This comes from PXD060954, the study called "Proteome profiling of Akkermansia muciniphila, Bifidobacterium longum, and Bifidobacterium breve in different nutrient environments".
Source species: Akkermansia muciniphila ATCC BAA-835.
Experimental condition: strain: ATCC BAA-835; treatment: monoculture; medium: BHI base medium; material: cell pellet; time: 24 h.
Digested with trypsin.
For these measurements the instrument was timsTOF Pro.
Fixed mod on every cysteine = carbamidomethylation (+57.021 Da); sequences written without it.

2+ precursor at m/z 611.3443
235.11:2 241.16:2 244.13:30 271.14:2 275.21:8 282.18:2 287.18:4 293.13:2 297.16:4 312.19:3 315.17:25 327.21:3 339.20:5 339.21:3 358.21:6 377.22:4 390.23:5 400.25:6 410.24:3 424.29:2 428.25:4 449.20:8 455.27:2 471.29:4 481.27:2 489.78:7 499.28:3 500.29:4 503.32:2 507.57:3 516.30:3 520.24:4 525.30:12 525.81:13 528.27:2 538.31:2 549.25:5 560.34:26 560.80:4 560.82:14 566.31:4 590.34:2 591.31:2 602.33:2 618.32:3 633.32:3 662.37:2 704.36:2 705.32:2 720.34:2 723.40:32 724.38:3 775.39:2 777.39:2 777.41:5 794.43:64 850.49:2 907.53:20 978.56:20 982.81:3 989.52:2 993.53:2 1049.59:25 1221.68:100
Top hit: TAAALAYGLDKK (0.99)
Molecular formula: C55H92N14O17; Monoisotopic mass: 1220.6765 Da; Mass error: -2.0 ppm; Intensity explained: 82%; Cleavages seen: 10 of 11; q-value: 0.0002; Taxon: Akkermansia muciniphila; Residues whose order the peaks leave open: none
Peak labels:
235.11	internal AY
244.13	b3
275.21	y2
297.16	b4-H2O
315.17	b4
390.23	y3
400.25	a5
410.24	b5-H2O
428.25	b5
449.20	internal YGLD
471.29	a6
481.27	b6-H2O
489.78	y9²⁺
499.28	b6
503.32	y4
516.30	y10-H2O²⁺
525.30	y10²⁺
525.81	y10²⁺ isotope
560.34	y5
560.82	y11²⁺
602.33	p-H2O²⁺
723.40	y6
777.41	y7-NH3
794.43	y7
907.53	y8
978.56	y9
1049.59	y10
1221.68	p